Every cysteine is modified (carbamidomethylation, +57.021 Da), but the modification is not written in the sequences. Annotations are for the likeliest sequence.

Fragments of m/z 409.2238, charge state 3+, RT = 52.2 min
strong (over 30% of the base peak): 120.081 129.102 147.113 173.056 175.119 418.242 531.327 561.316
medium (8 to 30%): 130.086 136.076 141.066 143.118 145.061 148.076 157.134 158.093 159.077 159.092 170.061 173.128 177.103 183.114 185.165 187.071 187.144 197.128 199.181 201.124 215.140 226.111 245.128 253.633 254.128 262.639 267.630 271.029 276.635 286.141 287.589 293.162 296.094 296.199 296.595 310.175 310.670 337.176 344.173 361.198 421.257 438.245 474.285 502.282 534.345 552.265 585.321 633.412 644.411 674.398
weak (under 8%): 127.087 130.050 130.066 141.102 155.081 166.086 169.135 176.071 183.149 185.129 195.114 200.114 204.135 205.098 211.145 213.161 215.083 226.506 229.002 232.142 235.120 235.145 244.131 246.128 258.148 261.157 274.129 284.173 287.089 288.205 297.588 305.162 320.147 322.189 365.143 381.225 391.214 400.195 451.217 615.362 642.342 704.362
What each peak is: 175.119 = y1, 361.198 = y2, 474.285 = y3, 561.316 = y4, 674.398 = y5, 200.114 = b1, 337.176 = b2, 451.217 = b3, 226.111 = b3(2+), 552.265 = b4, 276.635 = b4(2+), 158.093 = y1-NH3, 344.173 = y2-NH3, 320.147 = b2-NH3, 267.630 = b4-H2O(2+), 159.092 = imm W
Top hit: [Carbamyl]-RHNTLSLWR (80%) / other (20%)

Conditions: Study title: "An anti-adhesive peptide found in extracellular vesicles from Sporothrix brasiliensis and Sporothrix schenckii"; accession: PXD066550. Sample source (organism): Sporothrix sp. Extracellular vesicles were isolated from two sporotrichosis agents, Sporothrix brasiliensis and Sporothrix schenckii, grown on solid medium, and their protein cargo was characterised by label-free proteomics to find shared and species-specific components. Three biological replicates per species were run, mostly in technical duplicate. Protease for the digest: trypsin. Fragmentation by HCD; spectra measured on Orbitrap Exploris 480.